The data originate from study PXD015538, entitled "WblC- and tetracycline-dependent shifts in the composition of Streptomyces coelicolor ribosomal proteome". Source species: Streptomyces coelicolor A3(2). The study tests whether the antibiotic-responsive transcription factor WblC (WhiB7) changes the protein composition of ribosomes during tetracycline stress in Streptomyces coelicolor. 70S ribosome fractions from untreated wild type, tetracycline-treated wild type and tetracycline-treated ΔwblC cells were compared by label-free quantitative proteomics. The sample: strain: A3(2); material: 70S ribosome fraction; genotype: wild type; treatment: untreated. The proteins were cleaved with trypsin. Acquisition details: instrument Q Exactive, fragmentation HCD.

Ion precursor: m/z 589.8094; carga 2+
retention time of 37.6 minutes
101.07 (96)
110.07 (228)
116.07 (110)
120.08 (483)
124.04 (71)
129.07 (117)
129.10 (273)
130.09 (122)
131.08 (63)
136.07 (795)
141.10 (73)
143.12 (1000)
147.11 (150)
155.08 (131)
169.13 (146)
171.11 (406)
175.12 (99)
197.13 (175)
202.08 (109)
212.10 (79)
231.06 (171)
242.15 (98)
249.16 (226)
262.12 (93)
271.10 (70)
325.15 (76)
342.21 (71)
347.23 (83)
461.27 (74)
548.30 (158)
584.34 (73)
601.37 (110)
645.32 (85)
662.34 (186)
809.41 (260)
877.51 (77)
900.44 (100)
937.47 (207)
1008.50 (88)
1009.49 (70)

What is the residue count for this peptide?
12 residues in total.

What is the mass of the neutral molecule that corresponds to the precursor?
1177.604 Da, i.e. (m/z − 1.00728) × 2.

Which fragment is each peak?
147.11	y1 +K
347.23	y3 +SI
461.27	y4 +N
548.30	y5 +S
662.34	y6 +N
809.41	y7 +F
937.47	y9 +GA
1008.50	y10 +A
171.11	b2 +GL
242.15	b3 +A
129.10	y1-H2O
130.09	y1-NH3
645.32	y6-NH3
143.12	a2
101.07	AG-CO internal
129.07	AG internal
202.08	NS internal
262.12	FN internal
120.08	immonium F

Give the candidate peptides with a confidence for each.
GLAGAFNSNSIK
Confidence: high

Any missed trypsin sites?
Zero missed sites.

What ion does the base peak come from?
The ion a2 gives the peak at m/z 143.12; it corresponds to the first 2 residues (GL), charge 1+, minus CO.

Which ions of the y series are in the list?
y1, y3, y4, y5, y6, y7, y9 and y10.